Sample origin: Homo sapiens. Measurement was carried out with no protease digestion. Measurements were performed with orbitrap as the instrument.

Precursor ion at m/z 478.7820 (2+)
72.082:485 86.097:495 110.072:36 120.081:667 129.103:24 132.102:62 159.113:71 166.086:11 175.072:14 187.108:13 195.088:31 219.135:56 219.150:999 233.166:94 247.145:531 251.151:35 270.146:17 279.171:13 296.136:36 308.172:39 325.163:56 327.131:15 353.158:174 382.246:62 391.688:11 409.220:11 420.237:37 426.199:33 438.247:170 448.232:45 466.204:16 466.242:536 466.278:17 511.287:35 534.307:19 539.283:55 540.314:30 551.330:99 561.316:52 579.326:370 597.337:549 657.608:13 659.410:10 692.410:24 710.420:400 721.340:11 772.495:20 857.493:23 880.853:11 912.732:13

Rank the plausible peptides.
VFIGTGHLL
Match confidence: 0.99
Alternatives: none close

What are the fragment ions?
72.082  imm V
86.097  imm L/I
110.072  imm H
120.081  imm F
132.102  y1
195.088  int. GH
219.150  a2
247.145  b2
251.151  int. HL
296.136  int. TGH
308.172  int. GHL
353.158  int. GTGH
382.246  y3
409.220  int. TGHL
540.314  y5
579.326  y6-H2O
597.337  y6
692.410  y7-H2O
710.420  y7
857.493  y8

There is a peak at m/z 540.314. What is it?
The ion y5 accounts for m/z 540.314: the last 5 residues (TGHLL), charge 1+.

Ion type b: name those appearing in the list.
b2.

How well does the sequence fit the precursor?
Since the calculated m/z is 478.7818, the error works out to +0.4 ppm.

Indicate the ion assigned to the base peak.
The peak at m/z 219.150 belongs to a2, i.e. the first 2 residues (VF), charge 1+, minus CO.